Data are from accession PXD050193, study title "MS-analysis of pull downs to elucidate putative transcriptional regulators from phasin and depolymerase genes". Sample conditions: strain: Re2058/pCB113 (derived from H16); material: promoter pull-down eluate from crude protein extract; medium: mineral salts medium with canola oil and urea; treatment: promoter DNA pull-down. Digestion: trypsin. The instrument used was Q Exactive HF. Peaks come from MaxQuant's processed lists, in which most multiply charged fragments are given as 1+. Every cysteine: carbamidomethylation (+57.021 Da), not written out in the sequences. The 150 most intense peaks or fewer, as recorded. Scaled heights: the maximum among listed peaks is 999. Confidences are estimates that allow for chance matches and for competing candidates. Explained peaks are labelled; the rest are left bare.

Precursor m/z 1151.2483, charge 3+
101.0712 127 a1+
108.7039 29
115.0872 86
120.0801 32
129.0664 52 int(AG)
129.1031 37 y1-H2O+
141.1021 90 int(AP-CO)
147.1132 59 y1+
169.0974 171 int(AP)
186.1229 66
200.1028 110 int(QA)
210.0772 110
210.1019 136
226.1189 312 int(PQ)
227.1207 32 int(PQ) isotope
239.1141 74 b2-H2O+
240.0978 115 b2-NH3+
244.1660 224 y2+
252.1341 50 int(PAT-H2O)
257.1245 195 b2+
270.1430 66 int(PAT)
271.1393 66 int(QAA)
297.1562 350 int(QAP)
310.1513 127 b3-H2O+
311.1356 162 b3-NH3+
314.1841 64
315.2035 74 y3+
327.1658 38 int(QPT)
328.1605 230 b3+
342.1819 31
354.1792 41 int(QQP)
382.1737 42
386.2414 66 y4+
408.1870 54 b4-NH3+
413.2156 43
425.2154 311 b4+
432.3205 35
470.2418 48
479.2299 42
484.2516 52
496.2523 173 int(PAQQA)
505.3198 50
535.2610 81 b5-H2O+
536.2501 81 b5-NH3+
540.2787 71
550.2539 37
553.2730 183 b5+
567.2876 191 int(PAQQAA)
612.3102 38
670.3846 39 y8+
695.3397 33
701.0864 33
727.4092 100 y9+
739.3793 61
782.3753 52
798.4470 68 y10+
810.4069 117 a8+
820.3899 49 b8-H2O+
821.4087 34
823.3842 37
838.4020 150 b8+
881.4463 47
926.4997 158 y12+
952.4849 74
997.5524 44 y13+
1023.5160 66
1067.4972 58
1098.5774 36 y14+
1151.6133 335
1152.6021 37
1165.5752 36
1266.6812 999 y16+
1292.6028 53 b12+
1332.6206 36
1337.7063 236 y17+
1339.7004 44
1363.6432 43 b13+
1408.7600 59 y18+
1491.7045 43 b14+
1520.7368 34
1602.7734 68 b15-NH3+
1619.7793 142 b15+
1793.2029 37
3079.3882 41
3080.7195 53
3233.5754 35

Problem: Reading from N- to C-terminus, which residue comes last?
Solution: Lysine, written K.

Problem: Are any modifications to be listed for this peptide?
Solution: Modifications to report: none.

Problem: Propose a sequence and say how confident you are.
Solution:
#1 QQAPQPTSPTQQAQQPAQQAAPATAGAAGAAAAAAPK [firm]

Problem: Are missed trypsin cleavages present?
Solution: Count: 0.

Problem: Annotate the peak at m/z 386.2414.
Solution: The signal at m/z 386.2414 corresponds to y4+, namely the last 4 residues (AAPK), charge 1+.

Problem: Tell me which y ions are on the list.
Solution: y1, y2, y3, y4, y8, y9, y10, y12, y13, y14, y16, y17 and y18.

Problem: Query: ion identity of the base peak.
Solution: m/z 1266.6812 represents y16+, namely the last 16 residues (PATAGAAGAAAAAAPK), charge 1+.